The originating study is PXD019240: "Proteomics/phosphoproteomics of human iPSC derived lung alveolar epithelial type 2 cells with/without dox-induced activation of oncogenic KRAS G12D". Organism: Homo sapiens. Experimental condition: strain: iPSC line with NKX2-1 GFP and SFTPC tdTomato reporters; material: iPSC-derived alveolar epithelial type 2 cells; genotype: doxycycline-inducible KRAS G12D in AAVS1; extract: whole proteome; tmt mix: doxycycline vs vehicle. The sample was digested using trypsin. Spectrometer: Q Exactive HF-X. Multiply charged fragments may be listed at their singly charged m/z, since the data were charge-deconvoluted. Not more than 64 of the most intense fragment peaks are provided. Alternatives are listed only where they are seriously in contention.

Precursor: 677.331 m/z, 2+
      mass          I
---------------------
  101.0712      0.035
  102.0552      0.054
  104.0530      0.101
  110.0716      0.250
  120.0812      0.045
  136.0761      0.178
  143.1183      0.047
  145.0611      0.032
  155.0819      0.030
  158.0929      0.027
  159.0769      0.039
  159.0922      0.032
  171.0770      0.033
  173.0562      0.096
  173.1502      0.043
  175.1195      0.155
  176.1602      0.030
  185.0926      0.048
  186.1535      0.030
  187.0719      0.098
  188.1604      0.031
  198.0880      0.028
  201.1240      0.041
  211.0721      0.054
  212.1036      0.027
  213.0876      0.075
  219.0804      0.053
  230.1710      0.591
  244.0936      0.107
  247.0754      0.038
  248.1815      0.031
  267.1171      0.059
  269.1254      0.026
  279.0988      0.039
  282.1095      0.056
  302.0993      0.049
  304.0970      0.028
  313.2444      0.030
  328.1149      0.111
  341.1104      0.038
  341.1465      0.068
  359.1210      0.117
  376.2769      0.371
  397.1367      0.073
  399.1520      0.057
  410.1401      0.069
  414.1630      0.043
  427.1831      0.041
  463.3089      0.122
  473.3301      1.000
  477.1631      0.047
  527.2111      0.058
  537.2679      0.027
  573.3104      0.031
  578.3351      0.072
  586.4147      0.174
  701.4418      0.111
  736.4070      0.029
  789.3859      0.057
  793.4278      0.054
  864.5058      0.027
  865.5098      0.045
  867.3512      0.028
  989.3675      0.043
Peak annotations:
376.28 → y1
473.33 → y2
586.41 → y3
701.44 → y4
864.51 → y5
173.06 → b2
244.09 → b3
359.12 → b4
341.11 → b4-H2O
145.06 → a2
159.08 → int DA-CO
187.07 → int DA
219.08 → int DM-CO
247.08 → int DM
279.10 → int YD
302.10 → int DAD
410.14 → int DMY
104.05 → imm M
136.08 → imm Y
230.17 → intact tag
Candidate peptides:
- GDADMYDLPK(tmt) (very high, 99%)
PTMs: a TMT 6/10/11-plex tag on K10 | Formula: C56[13C]4H93N12[15N]O20S | Calculated monoisotopic mass: 1352.6485 Da | Bond coverage: 8 of 9 | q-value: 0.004 | Protein: Emerin (EMD, P50402) | Residues: 69-78 | Organism: Homo sapiens | Measured neutral mass: 1352.647 Da | Order taken from the database: G1-D2